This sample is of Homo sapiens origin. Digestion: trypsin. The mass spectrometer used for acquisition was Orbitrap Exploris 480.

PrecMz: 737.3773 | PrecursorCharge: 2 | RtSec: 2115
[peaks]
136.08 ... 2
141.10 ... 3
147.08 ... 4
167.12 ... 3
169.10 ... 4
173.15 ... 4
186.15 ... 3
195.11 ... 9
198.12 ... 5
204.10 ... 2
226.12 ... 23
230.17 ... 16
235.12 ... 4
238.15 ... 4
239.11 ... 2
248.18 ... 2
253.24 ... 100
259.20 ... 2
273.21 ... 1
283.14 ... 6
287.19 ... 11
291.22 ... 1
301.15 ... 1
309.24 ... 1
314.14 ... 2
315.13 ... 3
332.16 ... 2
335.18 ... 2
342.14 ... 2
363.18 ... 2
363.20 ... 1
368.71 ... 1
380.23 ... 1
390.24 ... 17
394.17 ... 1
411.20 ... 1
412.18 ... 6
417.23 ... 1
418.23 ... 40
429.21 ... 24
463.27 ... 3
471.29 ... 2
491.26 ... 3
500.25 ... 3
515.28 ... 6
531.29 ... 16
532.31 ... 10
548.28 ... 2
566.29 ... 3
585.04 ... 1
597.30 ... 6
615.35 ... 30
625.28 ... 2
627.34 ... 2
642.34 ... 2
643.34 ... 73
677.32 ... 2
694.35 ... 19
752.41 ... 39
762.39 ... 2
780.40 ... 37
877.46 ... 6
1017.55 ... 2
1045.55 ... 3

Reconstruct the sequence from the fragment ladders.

With m/z 737.3773 and charge 2+, the precursor has a neutral mass of 1472.740 Da.

y ladder as read from the C-terminus, with water plus a proton (19.018) as the base:
y1 147.08: +128.06 = Q
y2 204.10: +57.02 = G
y3 332.16: +128.06 = Q
y4 429.21: +97.05 = P
y5 500.25: +71.04 = A
y6 597.30: +97.05 = P
y7 694.35: +97.05 = P
Spacing between the final y ion and MH+: 779.40 = a gap that this step does not resolve

b fragments, read from the N-terminus, starting with one proton (1.007):
b1 287.19: +286.18 = G with the terminal +229.16
b2 418.23: +131.04 = M
b3 515.28: +97.05 = P
b4 643.34: +128.06 = Q
b5 780.40: +137.06 = H
b6 877.46: +97.06 = P
b8 1045.55: +168.09 = a gap that could be A + P

matched_peptide = (tmt)-GMPQHPPAPQGQ; calculated_mass = 1472.740 Da.

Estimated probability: 99%
Assigned peaks: [(147.08, "y1"), (204.10, "y2"), (332.16, "y3"), (429.21, "y4"), (500.25, "y5"), (597.30, "y6"), (694.35, "y7"), (287.19, "b1"), (418.23, "b2"), (515.28, "b3"), (643.34, "b4"), (780.40, "b5"), (877.46, "b6"), (1045.55, "b8"), (314.14, "y3-H2O"), (315.13, "y3-NH3"), (411.20, "y4-H2O"), (412.18, "y4-NH3"), (677.32, "y7-NH3"), (762.39, "b5-H2O"), (259.20, "a1"), (390.24, "a2"), (615.35, "a4"), (752.41, "a5"), (1017.55, "a8"), (141.10, "internal PA-CO"), (167.12, "internal PP-CO"), (169.10, "internal PA"), (195.11, "internal PP"), (198.12, "internal PQ-CO"), (226.12, "internal PQ"), (235.12, "internal HP"), (283.14, "internal PQG"), (363.18, "internal PQH"), (363.20, "internal PPAP"), (491.26, "internal PPAPQ"), (548.28, "internal PPAPQG"), (230.17, "tag ion")]